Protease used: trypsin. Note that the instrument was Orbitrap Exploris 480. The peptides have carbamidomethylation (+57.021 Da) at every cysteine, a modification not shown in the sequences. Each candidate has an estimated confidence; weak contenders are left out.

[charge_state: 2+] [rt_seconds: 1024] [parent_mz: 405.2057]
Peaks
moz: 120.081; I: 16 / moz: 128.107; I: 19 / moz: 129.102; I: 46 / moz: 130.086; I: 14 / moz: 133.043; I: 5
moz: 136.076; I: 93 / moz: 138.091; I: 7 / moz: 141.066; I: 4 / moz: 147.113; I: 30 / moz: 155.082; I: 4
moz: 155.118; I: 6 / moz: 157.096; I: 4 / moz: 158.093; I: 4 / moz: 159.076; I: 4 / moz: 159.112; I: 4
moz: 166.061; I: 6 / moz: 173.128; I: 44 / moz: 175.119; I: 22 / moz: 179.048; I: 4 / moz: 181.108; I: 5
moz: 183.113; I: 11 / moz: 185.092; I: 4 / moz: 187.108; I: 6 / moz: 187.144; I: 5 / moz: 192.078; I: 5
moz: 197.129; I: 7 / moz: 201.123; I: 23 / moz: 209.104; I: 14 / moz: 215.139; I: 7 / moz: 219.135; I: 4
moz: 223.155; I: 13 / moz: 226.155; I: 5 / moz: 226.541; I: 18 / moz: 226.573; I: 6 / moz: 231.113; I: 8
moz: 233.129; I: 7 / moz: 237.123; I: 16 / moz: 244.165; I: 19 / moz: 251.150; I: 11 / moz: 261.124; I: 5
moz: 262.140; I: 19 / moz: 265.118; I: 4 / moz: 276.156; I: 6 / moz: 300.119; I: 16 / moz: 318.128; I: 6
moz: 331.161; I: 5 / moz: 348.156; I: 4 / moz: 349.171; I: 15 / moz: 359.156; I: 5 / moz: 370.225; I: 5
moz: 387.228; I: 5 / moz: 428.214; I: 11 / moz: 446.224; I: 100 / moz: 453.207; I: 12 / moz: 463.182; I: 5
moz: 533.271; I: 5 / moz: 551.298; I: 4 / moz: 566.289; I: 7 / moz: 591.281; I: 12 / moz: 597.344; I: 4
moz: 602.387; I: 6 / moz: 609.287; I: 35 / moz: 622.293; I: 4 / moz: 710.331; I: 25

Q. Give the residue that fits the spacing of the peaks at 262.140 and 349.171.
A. The residue mass of serine (S) is 87.032, which matches the gap of 87.031.

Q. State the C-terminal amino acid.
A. Lysine, symbol K.

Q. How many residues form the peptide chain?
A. The peptide has 7 residues.

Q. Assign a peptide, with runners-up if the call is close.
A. VTYPSDK (firm)

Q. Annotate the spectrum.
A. 129.102 = y1-18; 130.086 = y1-17; 136.076 = immonium Y; 147.113 = y1; 157.096 = PS-28 internal; 173.128 = a2; 183.113 = b2-18; 185.092 = PS internal; 201.123 = b2; 233.129 = YP-28 internal; 237.123 = TY-28 internal; 261.124 = YP internal; 262.140 = y2; 265.118 = TY internal; 300.119 = PSD internal; 331.161 = y3-18; 348.156 = YPS internal; 349.171 = y3; 428.214 = y4-18; 446.224 = y4; 463.182 = YPSD internal; 591.281 = y5-18; 609.287 = y5; 710.331 = y6

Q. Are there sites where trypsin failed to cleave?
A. Missed cleavages: none.

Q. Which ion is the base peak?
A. The ion y4 accounts for m/z 446.224: the last 4 residues (PSDK), charge 1+.